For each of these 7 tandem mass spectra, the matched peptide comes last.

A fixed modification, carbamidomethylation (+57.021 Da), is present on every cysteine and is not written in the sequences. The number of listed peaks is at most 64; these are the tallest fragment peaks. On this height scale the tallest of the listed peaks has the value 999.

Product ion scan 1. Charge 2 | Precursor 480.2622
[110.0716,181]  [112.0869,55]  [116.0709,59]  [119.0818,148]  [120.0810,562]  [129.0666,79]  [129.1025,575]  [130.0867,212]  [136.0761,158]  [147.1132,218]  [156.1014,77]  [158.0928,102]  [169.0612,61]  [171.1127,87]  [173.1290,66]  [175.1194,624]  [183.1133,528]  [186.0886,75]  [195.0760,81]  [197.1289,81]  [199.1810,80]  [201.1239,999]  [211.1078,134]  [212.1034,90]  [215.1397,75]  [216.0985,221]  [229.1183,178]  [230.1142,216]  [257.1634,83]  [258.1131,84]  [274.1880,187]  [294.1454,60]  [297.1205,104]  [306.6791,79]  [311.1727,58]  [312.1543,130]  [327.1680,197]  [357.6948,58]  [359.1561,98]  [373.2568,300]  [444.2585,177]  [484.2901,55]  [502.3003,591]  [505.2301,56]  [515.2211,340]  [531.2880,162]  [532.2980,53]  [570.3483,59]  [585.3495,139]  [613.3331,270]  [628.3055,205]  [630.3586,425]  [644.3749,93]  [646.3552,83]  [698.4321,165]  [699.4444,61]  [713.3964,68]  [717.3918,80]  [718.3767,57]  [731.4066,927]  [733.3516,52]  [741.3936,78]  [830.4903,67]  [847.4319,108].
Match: EVTQEVVR (prob. 99%)
Interpreted peaks:
112.0869 imm. R-NH3
158.0928 y1-NH3
175.1194 y1
201.1239 a2
211.1078 b2-H2O
212.1034 internal TQ-H2O
229.1183 b2
230.1142 internal TQ
257.1634 y2-NH3
274.1880 y2
306.6791 y5-H2O²⁺
312.1543 b3-H2O
357.6948 y6-NH3²⁺
359.1561 internal TQE
373.2568 y3
484.2901 y4-H2O
502.3003 y4
613.3331 y5-NH3
630.3586 y5
713.3964 y6-H2O
731.4066 y6

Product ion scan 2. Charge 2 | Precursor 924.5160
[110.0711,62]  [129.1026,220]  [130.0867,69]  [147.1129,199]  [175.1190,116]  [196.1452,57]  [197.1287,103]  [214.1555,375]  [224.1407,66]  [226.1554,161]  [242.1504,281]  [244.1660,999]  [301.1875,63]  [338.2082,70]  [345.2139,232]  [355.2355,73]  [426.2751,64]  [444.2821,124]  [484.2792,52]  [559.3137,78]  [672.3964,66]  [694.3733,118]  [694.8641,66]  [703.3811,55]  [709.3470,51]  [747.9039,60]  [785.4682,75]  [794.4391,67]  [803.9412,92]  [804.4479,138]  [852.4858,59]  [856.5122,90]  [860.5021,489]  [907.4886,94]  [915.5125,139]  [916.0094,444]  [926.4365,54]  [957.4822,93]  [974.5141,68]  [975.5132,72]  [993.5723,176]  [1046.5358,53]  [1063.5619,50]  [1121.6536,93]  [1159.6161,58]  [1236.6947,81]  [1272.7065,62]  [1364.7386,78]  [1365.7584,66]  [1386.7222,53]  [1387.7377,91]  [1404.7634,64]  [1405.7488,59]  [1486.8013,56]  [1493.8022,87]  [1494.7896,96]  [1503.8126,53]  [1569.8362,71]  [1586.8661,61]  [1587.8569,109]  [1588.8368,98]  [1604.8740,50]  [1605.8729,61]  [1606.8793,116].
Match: QIIEQDKHALLDVTPK (prob. 99%)
Interpreted peaks:
110.0711 imm. H
129.1026 y1-H2O
130.0867 y1-NH3
147.1129 y1
214.1555 a2
224.1407 b2-H2O
226.1554 y2-H2O
242.1504 b2
244.1660 y2
338.2082 b3-NH3
345.2139 y3
355.2355 b3
426.2751 y4-H2O
444.2821 y4
484.2792 b4
559.3137 y5
672.3964 y6
694.3733 b12-NH3²⁺
709.3470 b6-H2O
785.4682 y7
803.9412 y14²⁺
804.4479 y14²⁺ iso1
856.5122 y8
860.5021 y15²⁺
915.5125 parent-H2O²⁺
916.0094 parent-NH3²⁺
974.5141 b8-H2O
975.5132 b8-H2O iso1
993.5723 y9
1046.5358 b9-NH3
1063.5619 b9
1121.6536 y10
1159.6161 b10-NH3
1236.6947 y11
1272.7065 b11-NH3
1364.7386 y12
1386.7222 b12-H2O
1387.7377 b12-NH3
1404.7634 b12
1486.8013 b13-NH3
1493.8022 y13
1503.8126 b13
1586.8661 b14-H2O
1587.8569 b14-NH3
1604.8740 b14
1605.8729 b14 iso1
1606.8793 y14

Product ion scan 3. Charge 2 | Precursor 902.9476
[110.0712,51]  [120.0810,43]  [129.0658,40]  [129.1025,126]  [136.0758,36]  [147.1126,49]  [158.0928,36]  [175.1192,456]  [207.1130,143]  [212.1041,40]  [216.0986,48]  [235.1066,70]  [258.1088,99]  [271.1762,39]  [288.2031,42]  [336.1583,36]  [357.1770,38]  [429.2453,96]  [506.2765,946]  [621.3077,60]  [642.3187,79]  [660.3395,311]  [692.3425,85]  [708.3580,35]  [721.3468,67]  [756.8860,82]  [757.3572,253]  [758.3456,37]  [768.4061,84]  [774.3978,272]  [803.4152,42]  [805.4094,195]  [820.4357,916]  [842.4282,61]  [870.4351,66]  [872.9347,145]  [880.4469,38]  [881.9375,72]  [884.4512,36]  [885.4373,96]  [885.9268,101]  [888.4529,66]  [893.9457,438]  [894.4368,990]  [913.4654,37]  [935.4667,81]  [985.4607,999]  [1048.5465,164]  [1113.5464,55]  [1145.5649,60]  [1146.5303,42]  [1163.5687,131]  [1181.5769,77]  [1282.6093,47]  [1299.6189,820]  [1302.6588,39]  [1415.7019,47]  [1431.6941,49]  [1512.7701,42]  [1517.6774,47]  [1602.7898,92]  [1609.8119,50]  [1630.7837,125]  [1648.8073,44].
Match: AGEVERDLDKADSMIR (prob. 99%)
Interpreted peaks:
129.0658 b2
158.0928 y1-NH3
175.1192 y1
258.1088 b3
271.1762 y2-NH3
288.2031 y2
357.1770 b4
506.2765 y4
621.3077 y5
642.3187 b6
660.3395 y11²⁺
692.3425 y6
757.3572 b7
774.3978 y13²⁺
803.4152 y7-NH3
820.4357 y7
870.4351 b8
893.9457 parent-H2O²⁺
894.4368 parent-NH3²⁺
935.4667 y8
985.4607 b9
1048.5465 y9
1113.5464 b10
1145.5649 y10-H2O
1163.5687 y10
1282.6093 b12-NH3
1299.6189 b12
1302.6588 y11-NH3
1431.6941 y12-NH3
1517.6774 b14
1602.7898 a15
1630.7837 b15

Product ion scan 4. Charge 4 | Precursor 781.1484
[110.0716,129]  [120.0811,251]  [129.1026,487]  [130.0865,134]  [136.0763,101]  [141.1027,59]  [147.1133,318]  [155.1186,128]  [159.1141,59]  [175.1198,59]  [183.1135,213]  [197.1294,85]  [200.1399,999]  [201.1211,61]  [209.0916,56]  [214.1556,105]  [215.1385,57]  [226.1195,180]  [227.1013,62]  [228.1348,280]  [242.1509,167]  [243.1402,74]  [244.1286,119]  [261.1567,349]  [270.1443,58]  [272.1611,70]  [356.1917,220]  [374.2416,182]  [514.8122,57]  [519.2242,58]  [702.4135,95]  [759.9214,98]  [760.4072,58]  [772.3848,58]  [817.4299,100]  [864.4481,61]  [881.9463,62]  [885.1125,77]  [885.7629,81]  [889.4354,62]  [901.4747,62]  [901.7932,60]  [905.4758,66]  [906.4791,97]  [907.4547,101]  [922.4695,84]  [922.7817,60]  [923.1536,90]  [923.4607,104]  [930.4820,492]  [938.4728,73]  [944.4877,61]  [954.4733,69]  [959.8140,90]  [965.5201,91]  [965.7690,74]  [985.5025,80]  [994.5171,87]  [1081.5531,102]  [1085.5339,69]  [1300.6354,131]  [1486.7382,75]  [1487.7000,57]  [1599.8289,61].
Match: NLQLFM[Oxidation]ENKQPEDDLFDRLNTGILNK (prob. 99%)
Interpreted peaks:
120.0811 imm. F
129.1026 y1-H2O
130.0865 y1-NH3
147.1133 y1
200.1399 a2
209.0916 internal PE-H2O
214.1556 internal LQ-CO
226.1195 internal QP
227.1013 internal PE
228.1348 b2
242.1509 internal LQ
244.1286 y2-NH3
261.1567 y2
272.1611 internal TGI
356.1917 b3
374.2416 y3
514.8122 y9²⁺
519.2242 internal M[Oxidation]ENK
702.4135 y12²⁺
759.9214 y13²⁺
817.4299 y14²⁺
881.9463 y15²⁺
885.1125 y22³⁺
922.7817 y23³⁺
930.4820 y16²⁺
954.4733 b24³⁺
985.5025 y17-H2O²⁺
994.5171 y17²⁺

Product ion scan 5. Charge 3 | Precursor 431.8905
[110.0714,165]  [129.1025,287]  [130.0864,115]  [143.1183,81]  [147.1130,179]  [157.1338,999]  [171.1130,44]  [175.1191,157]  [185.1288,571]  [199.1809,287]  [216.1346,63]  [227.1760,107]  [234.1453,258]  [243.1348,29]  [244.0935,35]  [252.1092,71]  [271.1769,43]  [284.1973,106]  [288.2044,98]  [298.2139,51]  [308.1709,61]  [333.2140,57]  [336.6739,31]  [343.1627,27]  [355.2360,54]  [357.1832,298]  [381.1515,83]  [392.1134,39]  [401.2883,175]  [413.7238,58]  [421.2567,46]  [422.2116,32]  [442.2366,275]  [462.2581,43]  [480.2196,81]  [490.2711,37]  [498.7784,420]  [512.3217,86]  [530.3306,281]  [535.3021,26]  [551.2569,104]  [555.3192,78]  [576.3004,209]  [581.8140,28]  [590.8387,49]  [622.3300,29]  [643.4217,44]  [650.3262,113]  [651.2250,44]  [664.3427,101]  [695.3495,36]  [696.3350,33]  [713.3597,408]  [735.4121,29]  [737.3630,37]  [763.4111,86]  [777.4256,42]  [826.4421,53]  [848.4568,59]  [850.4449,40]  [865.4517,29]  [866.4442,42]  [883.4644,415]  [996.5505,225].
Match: MKDM[Oxidation]ELELLR (prob. 90%)
Interpreted peaks:
175.1191 y1
271.1769 y2-NH3
288.2044 y2
401.2883 y3
512.3217 y4-H2O
530.3306 y4
581.8140 y9²⁺
643.4217 y5

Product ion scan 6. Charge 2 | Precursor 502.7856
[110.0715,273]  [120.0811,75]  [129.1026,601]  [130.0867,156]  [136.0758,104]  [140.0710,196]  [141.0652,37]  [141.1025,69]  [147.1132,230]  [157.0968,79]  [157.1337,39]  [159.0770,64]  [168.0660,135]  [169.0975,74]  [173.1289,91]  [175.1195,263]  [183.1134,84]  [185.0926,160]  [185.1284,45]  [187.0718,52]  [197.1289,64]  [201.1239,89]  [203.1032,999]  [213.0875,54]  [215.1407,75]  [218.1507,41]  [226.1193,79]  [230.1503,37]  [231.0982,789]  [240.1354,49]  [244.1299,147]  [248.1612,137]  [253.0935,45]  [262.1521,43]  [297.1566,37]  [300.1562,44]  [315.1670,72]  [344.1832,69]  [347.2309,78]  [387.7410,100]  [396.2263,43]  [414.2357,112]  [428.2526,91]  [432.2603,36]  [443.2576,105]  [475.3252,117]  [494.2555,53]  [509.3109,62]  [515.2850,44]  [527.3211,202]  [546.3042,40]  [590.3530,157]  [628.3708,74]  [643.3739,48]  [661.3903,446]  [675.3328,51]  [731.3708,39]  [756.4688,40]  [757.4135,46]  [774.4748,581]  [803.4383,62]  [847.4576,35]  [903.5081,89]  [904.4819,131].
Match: TELADKVTK (prob. 99%)
Interpreted peaks:
129.1026 y1-H2O
130.0867 y1-NH3
147.1132 y1
157.1337 internal LA-CO
159.0770 internal AD-CO
173.1289 internal VT-CO
183.1134 internal VT-H2O
185.1284 internal LA
187.0718 internal AD
201.1239 internal VT
203.1032 a2
213.0875 b2-H2O
230.1503 y2-H2O
231.0982 b2
244.1299 internal DK
248.1612 y2
300.1562 internal LAD
315.1670 internal ADK
344.1832 b3
347.2309 y3
387.7410 y7²⁺
414.2357 internal ADKV
428.2526 internal LADK
443.2576 y8-H2O²⁺
475.3252 y4
590.3530 y5
643.3739 y6-H2O
661.3903 y6
756.4688 y7-H2O
757.4135 b7
774.4748 y7

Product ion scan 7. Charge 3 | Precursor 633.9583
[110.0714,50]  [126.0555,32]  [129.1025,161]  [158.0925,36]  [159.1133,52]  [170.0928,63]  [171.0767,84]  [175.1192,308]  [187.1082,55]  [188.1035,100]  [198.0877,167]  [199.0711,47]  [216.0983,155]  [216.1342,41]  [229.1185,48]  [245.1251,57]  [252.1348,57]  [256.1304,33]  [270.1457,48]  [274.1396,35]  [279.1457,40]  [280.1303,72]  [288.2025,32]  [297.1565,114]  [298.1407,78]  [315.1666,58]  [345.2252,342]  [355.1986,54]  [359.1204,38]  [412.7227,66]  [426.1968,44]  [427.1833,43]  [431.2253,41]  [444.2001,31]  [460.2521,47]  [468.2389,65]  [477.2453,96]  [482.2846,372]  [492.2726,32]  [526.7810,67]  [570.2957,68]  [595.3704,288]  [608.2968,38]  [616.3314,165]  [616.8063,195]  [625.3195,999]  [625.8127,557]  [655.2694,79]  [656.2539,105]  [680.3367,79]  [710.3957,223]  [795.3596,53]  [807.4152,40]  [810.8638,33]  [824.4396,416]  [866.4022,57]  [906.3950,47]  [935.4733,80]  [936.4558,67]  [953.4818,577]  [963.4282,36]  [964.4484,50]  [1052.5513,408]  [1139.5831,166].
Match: SKPGAAM[Oxidation]VEM[Oxidation]ADGYAVDR (prob. 90%)
Interpreted peaks:
158.0925 y1-NH3
175.1192 y1
216.1342 b2
460.2521 y4
680.3367 y6
795.3596 y7
866.4022 y8

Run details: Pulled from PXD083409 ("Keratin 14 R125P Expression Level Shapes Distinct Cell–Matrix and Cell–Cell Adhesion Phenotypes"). Sampled organism(s): Homo sapiens. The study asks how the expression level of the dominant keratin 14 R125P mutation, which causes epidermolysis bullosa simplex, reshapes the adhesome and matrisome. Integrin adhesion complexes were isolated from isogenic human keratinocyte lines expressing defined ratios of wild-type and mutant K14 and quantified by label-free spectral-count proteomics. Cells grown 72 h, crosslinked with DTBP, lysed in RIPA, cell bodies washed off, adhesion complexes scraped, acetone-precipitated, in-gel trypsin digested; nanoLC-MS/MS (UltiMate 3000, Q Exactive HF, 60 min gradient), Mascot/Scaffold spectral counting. The sample: material: integrin adhesion complexes from keratinocytes; time: 72 h culture; extract: DTBP-crosslinked integrin adhesion complex isolation, in-gel trypsin digestion. enzyme=trypsin. Instrument used: Q Exactive HF.